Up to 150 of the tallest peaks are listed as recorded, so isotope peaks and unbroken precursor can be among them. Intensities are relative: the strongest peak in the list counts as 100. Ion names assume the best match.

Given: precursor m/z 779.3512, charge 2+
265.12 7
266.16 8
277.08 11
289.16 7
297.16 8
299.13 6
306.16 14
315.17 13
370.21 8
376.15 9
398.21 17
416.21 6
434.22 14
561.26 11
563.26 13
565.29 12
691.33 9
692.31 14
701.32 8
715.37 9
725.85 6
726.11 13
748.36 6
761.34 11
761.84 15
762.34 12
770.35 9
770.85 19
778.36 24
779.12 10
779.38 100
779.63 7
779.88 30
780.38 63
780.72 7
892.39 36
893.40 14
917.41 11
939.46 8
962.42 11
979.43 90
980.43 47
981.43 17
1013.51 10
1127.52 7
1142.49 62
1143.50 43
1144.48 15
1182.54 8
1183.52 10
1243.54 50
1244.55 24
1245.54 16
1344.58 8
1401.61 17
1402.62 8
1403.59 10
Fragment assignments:
m/z 265.12: int TY
m/z 297.16: b4-18
m/z 306.16: y2
m/z 315.17: b4
m/z 398.21: b5-18
m/z 416.21: b5
m/z 434.22: y3
m/z 561.26: b6-18
m/z 563.26: y4
m/z 691.33: y5
m/z 692.31: y12-18^2
m/z 701.32: y12^2
m/z 770.35: p-18^2
m/z 770.85: p-17^2
m/z 892.39: y7
m/z 893.40: y7 13C
m/z 979.43: y8
m/z 980.43: y8 13C
m/z 981.43: y8 13C2
m/z 1142.49: y9
m/z 1143.50: y9 13C
m/z 1243.54: y10
m/z 1244.55: y10 13C
m/z 1344.58: y11
m/z 1401.61: y12
m/z 1402.62: y12 13C
Peptide matches:
- GVGTTYSNSQEQMR | 99%
Mods: none
Chemical formula: C62H100N20O25S
Calculated mass: 1556.6889 Da
Backbone bonds with an ion: 10 of 13
Protein: Tat (Twin-arginine translocation) pathway signal sequence domain protein (MXAN_1003, Q1DDK9)
Position in protein: 252-265
Taxon: Myxococcus xanthus
Neutral mass: 1556.688 Da
Order not shown by the fragments: G1-V2, N8-S9, M13-R14

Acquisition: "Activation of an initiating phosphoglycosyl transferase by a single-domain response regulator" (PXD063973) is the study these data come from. Sampled organism(s): Myxococcus xanthus DK 1622. Conditions of this sample: strain: DK1622 background; material: cells. The peptides come from proteins digested with trypsin. Fragmentation was carried out by HCD, with Orbitrap Exploris 480 as the instrument.